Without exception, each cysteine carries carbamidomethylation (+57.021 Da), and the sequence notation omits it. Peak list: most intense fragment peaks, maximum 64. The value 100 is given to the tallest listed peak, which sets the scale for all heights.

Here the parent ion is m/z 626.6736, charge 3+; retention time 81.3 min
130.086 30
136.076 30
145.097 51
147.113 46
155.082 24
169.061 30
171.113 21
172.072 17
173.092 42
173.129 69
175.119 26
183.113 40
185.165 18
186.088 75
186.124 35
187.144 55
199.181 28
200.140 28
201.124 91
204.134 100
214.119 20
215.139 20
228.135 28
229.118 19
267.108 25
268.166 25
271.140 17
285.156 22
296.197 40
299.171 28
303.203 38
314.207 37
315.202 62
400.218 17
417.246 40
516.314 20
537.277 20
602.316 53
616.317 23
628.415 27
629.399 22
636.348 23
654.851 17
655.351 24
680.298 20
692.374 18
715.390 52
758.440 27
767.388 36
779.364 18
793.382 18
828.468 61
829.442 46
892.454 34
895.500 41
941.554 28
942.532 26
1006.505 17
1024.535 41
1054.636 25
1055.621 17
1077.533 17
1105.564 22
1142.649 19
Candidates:
- ATIGQVGNLQ(+0.98)HELVNVGK (confidence 75%)
- ATIGQVGN(+0.98)LQHELVNVGK (confidence 20%)
Positional isomers that this scan does not fully resolve.
Source protein: Large ribosomal subunit protein uL2 (rplB, P60431)
Location: 190-207
Explained peaks under the best match:
ion	m/z
y1+	147.113
y2+	204.134
y3+	303.203
y4+	417.246
y5+	516.314
y6+	629.399
y6++	315.202
y7+	758.440
y8+	895.500
y9+	1024.535
y12++	654.851
b2+	173.092
y1-NH3+	130.086
y2-H2O+	186.124
y4-NH3+	400.218
b2-H2O+	155.082
b3-H2O+	268.166
a2+	145.097
int VGN	271.140
int GQV	285.156
int IGQ	299.171
y12++ iso1	655.351

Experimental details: The sample was obtained from Staphylococcus aureus. Sample conditions: strain: SA191REV (sequence type 239); material: cells; medium: LB. The sample was digested using trypsin. The spectra were recorded on Q Exactive HF.